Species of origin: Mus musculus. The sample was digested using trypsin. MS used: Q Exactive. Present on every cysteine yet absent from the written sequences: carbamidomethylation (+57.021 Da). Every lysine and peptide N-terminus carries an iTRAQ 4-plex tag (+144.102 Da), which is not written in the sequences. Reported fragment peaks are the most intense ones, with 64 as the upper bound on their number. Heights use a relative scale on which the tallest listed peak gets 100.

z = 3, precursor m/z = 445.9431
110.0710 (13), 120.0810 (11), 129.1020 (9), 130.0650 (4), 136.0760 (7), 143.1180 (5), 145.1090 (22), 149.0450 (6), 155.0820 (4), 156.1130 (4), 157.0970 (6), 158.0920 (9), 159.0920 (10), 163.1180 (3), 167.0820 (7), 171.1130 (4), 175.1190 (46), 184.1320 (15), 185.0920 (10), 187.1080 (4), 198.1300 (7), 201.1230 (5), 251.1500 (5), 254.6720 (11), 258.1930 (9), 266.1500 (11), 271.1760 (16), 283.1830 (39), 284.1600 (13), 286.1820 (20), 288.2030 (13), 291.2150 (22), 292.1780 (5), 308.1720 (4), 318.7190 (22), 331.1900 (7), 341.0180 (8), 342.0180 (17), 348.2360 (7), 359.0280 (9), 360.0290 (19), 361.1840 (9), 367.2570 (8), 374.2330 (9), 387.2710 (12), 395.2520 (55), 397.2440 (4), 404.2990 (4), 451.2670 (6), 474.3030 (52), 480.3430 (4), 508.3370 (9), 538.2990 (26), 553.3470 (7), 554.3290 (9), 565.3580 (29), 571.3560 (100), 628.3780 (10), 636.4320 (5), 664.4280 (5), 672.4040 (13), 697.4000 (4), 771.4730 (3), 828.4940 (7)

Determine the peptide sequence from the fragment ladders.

The precursor's neutral mass is 1334.807 Da, given m/z 445.9431 and charge 3+.

y-ion ladder, read starting at the C-terminus, from H2O plus a proton (19.018):
y1 175.1190: +156.1012 = R
y2 288.2030: +113.0840 = L/I
y3 387.2710: +99.0680 = V
y4 474.3030: +87.0320 = S
y5 571.3560: +97.0530 = P
y6 672.4040: +101.0480 = T
y7 771.4730: +99.0690 = V
y8 828.4940: +57.0210 = G
What remains between the final y ion and the whole peptide (MH+)? 507.32 = an unread stretch

b ladder as read from the N-terminus, with a proton (1.007) as the base:
b1 258.1930: +257.1857 = L/I with the terminal +144.10
b2 395.2520: +137.0590 = H
b3 508.3370: +113.0850 = L/I
b4 565.3580: +57.0210 = G
b5 664.4280: +99.0700 = V

Match: LHLGVTPSVLR, calculated mass 1334.816 Da. Telling L from I takes more than these masses.

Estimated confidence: confident, 99%
Identified fragments:
110.0710 immonium H
129.1020 internal GV-CO
143.1180 internal LG-CO
145.1090 cleaved tag
157.0970 internal GV
158.0920 y1-NH3
167.0820 internal PS-H2O
171.1130 internal LG
175.1190 y1
185.0920 internal PS
187.1080 internal SV
198.1300 b2++
201.1230 internal VT
251.1500 internal HL
254.6720 b3++
258.1930 b1
266.1500 internal PSV-H2O
271.1760 y2-NH3
283.1830 b4++
284.1600 internal PSV
286.1820 y5++
288.2030 y2
308.1720 internal HLG
367.2570 a2
374.2330 b6-H2O++
387.2710 y3
395.2520 b2
397.2440 internal PSVL
474.3030 y4
480.3430 a3
508.3370 b3
553.3470 y5-H2O
554.3290 y5-NH3
565.3580 b4
571.3560 y5
636.4320 a5
664.4280 b5
672.4040 y6
771.4730 y7
828.4940 y8